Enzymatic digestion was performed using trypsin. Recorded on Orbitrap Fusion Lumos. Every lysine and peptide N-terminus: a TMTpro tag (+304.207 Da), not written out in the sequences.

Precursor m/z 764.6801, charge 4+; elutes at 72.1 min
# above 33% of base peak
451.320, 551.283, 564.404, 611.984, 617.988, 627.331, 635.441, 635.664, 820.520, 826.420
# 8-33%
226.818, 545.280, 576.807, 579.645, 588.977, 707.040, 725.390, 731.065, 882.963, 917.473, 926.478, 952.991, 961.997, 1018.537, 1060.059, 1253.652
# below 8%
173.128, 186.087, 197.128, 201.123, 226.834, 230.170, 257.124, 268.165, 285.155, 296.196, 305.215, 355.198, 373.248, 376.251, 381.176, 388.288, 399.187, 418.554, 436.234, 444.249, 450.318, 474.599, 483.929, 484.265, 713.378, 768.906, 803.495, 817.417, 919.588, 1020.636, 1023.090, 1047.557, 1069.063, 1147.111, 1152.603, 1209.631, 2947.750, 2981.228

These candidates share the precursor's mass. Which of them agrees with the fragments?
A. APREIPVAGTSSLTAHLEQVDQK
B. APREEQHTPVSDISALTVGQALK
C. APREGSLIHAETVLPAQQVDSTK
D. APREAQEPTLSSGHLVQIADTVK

APREEQHTPVSDISALTVGQALK, choice B.

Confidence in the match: 0.99
Peak labels: 551.28 -> b12+++ | 564.40 -> y2+ | 451.32 -> y1+ | 826.42 -> b12++ | 820.52 -> y5+ | 617.99 -> b14+++ | 635.44 -> y3+ | 627.33 -> b8++ | 962.00 -> b15++ | 917.47 -> b14-H2O++ | 952.99 -> b15-H2O++ | 882.96 -> b13++ | 926.48 -> b14++ | 725.39 -> b10++ | 588.98 -> b13+++ | 1060.06 -> b17-H2O++ | 576.81 -> b7++ | 1018.54 -> b16++ | 1253.65 -> b8+ | 484.27 -> b10+++ iso1 | 817.42 -> b12-H2O++ | 399.19 -> int PVSD | 483.93 -> b10+++ | 768.91 -> b11++ | 919.59 -> y6+ | 803.50 -> y5-NH3+ | 1020.64 -> y7+ | 197.13 -> int PV | 173.13 -> int IS-CO | 186.09 -> int GQ | 444.25 -> b5++ | 305.22 -> intact tag | 376.25 -> b1+ | 201.12 -> int IS | 1069.06 -> b17++ | 257.12 -> int GQA | 285.16 -> int VGQ | 1147.11 -> b19++ | 1152.60 -> b7+ | 418.55 -> b8+++